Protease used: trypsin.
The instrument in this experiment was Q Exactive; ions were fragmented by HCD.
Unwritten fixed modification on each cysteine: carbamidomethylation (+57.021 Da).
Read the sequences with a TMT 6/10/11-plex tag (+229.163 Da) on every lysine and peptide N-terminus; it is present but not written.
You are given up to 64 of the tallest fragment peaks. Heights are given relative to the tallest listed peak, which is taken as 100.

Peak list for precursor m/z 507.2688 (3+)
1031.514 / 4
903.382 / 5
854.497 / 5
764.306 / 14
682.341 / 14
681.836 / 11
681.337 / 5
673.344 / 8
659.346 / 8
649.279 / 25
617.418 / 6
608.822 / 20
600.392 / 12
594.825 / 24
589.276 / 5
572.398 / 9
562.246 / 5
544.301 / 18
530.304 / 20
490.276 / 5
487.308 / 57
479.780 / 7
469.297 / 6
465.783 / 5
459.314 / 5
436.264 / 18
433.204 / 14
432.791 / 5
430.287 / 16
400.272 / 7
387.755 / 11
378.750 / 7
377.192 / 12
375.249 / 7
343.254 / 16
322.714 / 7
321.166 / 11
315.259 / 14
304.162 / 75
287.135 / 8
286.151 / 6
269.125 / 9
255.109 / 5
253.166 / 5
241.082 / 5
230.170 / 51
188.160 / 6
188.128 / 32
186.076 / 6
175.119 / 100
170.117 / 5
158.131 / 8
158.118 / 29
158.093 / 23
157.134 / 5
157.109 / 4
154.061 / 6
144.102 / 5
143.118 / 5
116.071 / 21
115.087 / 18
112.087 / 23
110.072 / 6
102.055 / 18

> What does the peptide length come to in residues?
Length: 11 residues.

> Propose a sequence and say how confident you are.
{"ISGIRDSEEER": "confident, 99%"}

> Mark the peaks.
- 175.119: y1
- 304.162: y2
- 433.204: y3
- 562.246: y4
- 649.279: y5
- 764.306: y6
- 589.276: y10++
- 343.254: b1
- 430.287: b2
- 487.308: b3
- 600.392: b4
- 378.750: b5++
- 436.264: b6++
- 479.780: b7++
- 544.301: b8++
- 608.822: b9++
- 673.344: b10++
- 157.109: y1-H2O
- 158.093: y1-NH3
- 286.151: y2-H2O
- 287.135: y2-NH3
- 903.382: y7-NH3
- 469.297: b3-H2O
- 854.497: b6-NH3
- 315.259: a1
- 459.314: a3
- 572.398: a4
- 102.055: immonium E
- 112.087: immonium R-NH3
- 230.170: tag ion

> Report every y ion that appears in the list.
y1, y2, y3, y4, y5, y6 and y10.

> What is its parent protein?
Myomesin-1 (Myom1, Q62234), residues 159 to 169.

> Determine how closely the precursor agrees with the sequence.
Calculation gives m/z 507.2686, hence an error of +0.3 ppm.